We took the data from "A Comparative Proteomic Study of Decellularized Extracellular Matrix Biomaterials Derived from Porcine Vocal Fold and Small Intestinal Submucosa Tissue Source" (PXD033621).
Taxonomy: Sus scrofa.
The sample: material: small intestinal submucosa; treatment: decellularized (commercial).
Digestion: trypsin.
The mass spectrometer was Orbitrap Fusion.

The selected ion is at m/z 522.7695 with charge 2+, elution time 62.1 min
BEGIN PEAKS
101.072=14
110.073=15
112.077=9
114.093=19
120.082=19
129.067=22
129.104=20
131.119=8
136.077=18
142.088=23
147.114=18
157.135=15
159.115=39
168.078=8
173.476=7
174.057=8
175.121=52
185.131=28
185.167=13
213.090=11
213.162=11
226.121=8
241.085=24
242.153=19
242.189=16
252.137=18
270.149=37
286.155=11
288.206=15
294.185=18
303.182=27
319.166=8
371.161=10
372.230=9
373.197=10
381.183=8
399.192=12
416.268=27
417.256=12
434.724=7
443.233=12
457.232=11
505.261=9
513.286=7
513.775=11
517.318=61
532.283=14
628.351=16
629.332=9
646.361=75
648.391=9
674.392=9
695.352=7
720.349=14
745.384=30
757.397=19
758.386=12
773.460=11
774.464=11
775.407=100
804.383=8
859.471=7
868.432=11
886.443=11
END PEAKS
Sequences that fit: {"(fo)-LQEETLQR": "85%"}
Modified residues: formylation on the N-terminus | Calculated monoisotopic mass: 1043.5247 Da | Precursor mass error: -0.3 ppm | Bond coverage: 7 of 7 | Precursor neutral mass: 1043.524 Da | Stretches of unproven order: none
Annotated peaks: 775.407 = y6+ | 646.361 = y5+ | 517.318 = y4+ | 175.121 = y1+ | 270.149 = b2+ | 303.182 = y2+ | 416.268 = y3+ | 142.088 = b1+ | 114.093 = a1+ | 242.153 = a2+ | 757.397 = y6-H2O+ | 252.137 = b2-H2O+ | 628.351 = y5-H2O+ | 101.072 = imm Q | 443.233 = y7-H2O++ | 399.192 = b3+ | 758.386 = y6-NH3+ | 286.155 = y2-NH3+ | 886.443 = y7-NH3+ | 513.775 = precursor-H2O++ | 629.332 = y5-NH3+ | 381.183 = b3-H2O+